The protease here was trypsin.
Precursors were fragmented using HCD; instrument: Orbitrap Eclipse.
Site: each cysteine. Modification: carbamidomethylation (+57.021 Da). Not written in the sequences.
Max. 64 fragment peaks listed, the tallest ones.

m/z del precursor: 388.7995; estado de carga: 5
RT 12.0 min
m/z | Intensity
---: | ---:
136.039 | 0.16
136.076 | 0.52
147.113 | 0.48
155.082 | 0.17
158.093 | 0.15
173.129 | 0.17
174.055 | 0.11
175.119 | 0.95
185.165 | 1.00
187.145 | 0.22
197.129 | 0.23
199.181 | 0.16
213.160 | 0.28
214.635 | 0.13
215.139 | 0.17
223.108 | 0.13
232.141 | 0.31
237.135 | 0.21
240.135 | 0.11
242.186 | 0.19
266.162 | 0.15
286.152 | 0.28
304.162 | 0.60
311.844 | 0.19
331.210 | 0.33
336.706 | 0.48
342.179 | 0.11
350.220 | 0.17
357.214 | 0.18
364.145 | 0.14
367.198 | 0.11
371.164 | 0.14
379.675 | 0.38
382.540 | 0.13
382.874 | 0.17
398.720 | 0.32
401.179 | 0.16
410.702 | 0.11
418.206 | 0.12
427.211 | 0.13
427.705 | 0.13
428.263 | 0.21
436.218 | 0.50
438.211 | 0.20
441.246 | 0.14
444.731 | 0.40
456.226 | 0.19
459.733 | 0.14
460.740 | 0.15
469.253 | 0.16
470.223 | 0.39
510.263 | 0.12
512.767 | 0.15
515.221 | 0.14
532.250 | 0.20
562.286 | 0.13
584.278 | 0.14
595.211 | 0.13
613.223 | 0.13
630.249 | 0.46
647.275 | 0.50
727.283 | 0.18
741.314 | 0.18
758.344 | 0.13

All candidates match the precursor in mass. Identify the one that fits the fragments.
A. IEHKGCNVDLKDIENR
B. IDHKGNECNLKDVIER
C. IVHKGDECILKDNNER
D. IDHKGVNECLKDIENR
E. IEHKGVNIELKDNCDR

Candidate C, IVHKGDECILKDNNER.

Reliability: almost certain, 99%
Peaks accounted for: 175.119 is y1, 304.162 is y2, 418.206 is y3, 532.250 is y4, 647.275 is y5, 444.731 is y7++, 213.160 is b2, 350.220 is b3, 470.223 is b8++, 158.093 is y1-NH3, 286.152 is y2-H2O, 401.179 is y3-NH3, 515.221 is y4-NH3, 630.249 is y5-NH3, 758.344 is y6-NH3, 379.675 is y6-NH3++, 436.218 is y7-NH3++, 185.165 is a2, 237.135 is int VH, 242.186 is int LK, 266.162 is int HK, 357.214 is int LKD, 438.211 is int HKGD